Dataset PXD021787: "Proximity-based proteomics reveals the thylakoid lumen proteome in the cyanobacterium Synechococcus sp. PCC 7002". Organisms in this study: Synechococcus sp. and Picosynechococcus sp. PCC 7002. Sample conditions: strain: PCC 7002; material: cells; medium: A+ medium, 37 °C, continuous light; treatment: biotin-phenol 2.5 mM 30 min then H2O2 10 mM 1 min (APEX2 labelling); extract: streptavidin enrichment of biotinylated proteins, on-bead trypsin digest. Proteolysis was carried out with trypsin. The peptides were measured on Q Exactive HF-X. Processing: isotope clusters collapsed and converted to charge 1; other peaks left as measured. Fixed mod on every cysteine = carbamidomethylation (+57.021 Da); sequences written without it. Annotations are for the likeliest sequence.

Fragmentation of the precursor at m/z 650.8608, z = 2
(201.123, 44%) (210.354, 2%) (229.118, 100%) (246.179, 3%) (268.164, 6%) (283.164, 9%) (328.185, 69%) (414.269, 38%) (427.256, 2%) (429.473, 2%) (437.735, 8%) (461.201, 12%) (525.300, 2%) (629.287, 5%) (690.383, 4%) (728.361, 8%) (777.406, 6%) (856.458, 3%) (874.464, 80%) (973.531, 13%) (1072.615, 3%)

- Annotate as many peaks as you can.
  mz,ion
229.118,b(2)
874.464,y(8)
328.185,b(3)
201.123,a(2)
414.269,y(4)
973.531,y(9)
461.201,int. PSFE
437.735,y(8)²⁺
777.406,y(7)
268.164,int. PAV
629.287,int. PSFEPA
690.383,y(6)
246.179,y(2)
856.458,y(8)-H2O
427.256,b(4)
525.300,y(5)-H2O

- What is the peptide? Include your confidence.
  DLVVPSFEPAVK
Match confidence: secure, 99%